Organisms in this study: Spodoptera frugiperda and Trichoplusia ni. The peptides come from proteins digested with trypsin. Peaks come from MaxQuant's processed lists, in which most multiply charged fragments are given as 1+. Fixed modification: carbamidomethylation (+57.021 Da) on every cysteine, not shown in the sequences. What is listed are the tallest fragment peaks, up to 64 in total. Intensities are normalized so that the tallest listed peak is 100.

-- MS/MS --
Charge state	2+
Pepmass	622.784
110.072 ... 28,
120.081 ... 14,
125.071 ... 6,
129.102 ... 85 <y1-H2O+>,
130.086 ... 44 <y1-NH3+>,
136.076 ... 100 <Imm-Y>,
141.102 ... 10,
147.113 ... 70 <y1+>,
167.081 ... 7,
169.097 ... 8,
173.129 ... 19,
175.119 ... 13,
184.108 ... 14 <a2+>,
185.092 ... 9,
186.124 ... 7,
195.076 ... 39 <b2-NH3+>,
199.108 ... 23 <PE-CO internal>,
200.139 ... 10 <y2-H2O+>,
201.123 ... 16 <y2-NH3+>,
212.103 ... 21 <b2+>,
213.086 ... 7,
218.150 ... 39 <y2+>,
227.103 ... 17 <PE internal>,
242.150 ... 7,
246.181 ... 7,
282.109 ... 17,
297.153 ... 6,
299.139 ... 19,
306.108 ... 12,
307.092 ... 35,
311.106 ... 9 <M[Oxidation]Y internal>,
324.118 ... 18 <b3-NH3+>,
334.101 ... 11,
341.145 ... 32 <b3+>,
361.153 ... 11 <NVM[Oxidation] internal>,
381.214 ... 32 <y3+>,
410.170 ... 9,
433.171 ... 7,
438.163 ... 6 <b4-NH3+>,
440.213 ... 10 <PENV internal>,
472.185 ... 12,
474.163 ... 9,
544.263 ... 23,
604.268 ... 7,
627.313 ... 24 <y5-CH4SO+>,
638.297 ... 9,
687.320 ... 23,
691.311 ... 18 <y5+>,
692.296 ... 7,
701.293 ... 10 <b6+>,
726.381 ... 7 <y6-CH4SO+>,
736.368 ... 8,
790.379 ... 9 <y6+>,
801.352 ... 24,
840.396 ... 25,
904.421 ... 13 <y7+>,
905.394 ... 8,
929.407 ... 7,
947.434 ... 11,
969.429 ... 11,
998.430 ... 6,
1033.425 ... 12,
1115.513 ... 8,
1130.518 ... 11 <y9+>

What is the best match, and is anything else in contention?
NPENVM[Oxidation]YYAK
ID confidence: very strong

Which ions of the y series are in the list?
y1, y2, y3, y5, y6, y7 and y9.

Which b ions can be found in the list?
b2, b3 and b6.

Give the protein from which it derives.
N-alpha-acetyltransferase 15, NatA auxiliary subunit (LOC118271157, A0A9R0DSH6, Spodoptera frugiperda), residues 253 to 262 (not unique: other genes encoding it, 2).

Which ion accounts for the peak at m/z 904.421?
The signal at m/z 904.421 is annotated y7+: the last 7 residues (NVMYYAK), charge 1+.